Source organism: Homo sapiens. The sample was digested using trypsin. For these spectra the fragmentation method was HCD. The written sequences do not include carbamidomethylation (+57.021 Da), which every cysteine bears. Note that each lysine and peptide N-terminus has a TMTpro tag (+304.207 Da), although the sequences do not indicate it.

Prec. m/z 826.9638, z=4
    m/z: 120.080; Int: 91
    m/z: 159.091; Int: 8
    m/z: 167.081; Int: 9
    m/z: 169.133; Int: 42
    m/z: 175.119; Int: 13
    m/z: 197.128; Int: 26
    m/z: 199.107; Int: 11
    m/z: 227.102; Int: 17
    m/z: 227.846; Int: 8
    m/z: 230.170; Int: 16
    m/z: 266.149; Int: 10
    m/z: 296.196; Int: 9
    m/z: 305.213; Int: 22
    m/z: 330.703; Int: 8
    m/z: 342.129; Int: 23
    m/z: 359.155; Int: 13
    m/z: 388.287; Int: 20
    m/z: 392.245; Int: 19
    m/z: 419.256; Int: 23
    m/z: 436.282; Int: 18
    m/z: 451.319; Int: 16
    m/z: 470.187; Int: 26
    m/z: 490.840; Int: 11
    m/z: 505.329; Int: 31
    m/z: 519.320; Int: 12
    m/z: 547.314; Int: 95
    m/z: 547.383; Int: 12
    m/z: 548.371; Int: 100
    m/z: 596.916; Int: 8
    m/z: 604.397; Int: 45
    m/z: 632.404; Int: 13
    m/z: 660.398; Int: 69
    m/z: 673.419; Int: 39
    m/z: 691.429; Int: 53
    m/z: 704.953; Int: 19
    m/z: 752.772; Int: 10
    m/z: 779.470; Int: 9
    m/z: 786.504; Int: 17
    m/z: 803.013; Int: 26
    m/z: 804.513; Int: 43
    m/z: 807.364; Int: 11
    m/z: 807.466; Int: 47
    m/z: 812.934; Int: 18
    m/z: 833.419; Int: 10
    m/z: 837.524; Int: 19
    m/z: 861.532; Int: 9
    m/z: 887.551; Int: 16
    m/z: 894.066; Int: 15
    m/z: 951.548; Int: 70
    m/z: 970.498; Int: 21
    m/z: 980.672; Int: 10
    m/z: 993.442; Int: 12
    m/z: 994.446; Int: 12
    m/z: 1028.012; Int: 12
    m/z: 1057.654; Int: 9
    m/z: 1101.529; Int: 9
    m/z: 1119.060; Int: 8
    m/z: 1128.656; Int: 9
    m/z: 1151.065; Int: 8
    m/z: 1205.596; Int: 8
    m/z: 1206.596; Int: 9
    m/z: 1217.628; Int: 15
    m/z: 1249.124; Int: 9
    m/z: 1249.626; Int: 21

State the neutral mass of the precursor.
Multiplying (m/z − 1.00728) by 4 gives a neutral mass of 3303.826 Da.

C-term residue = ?
Lysine, written K.

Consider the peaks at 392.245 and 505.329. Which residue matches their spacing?
The match is leucine or isoleucine (L/I): gap 113.084, residue mass 113.084.

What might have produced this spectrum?
SIVSLM[+15.9949]PEDQIS[+79.9663]PVSEVLKPK, probability 0.99

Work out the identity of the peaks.
451.319 [y_1] | 548.371 [y_2] | 980.672 [y_3] | 490.840 [y_3^2+] | 547.383 [y_4^2+] | 596.916 [y_5^2+] | 704.953 [y_7^2+] | 803.013 [y_9^2+] | 392.245 [b_1] | 505.329 [b_2] | 604.397 [b_3] | 691.429 [b_4] | 804.513 [b_5] | 951.548 [b_6] | 837.524 [y_10-98^2+] | 894.066 [y_11-98^2+] | 1128.656 [y_15-98^2+] | 673.419 [b_4-18] | 786.504 [b_5-18] | 887.551 [b_6-64] | 342.129 [PED internal] | 470.187 [PEDQ internal] | 305.213 [whole tag]

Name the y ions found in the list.
y1, y2, y3, y4, y5, y7 and y9.

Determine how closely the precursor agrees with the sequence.
With a calculated m/z of 826.9628, the error comes to +1.2 ppm.

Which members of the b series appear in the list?
b1, b2, b3, b4, b5 and b6.